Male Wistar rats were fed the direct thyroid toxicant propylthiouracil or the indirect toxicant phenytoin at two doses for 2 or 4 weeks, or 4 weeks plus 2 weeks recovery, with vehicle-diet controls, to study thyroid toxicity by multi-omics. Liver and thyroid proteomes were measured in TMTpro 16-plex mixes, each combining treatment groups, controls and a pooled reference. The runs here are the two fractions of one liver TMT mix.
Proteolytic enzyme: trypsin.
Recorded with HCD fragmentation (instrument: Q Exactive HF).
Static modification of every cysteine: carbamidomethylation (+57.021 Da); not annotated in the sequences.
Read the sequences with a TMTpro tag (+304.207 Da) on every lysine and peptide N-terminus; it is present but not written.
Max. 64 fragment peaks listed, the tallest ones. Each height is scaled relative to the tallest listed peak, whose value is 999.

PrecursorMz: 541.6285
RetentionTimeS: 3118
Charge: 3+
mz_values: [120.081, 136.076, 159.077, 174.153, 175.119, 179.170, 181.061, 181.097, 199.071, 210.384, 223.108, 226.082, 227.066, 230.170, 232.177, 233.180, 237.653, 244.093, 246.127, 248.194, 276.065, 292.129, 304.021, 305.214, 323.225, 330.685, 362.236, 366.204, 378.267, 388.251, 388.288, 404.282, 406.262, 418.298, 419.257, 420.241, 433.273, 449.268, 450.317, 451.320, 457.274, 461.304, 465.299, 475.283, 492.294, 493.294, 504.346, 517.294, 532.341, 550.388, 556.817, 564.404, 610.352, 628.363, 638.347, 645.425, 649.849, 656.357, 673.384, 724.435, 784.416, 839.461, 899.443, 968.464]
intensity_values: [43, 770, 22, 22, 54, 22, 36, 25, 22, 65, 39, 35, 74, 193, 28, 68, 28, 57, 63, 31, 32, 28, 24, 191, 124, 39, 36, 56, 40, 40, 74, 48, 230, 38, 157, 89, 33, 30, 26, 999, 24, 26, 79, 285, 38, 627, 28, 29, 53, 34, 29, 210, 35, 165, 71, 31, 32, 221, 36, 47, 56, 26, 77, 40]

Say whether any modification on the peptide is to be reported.
Modifications to report: none.

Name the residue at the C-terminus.
Residue: lysine (K).

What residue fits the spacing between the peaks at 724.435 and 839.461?
Peak-to-peak difference 115.026; matches aspartate (D), residue mass 115.027.

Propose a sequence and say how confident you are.
TSYQDCIK, very strong

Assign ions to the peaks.
136.08 imm. Y
244.09 int. QD
276.07 int. DC
292.13 int. YQ
305.21 cleaved tag
378.27 a1
406.26 b1
451.32 y1
465.30 a2
475.28 b2-H2O
493.29 b2
564.40 y2
628.36 a3
638.35 b3-H2O
656.36 b3
724.44 y3
784.42 b4
839.46 y4
899.44 b5

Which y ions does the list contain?
y1, y2, y3 and y4.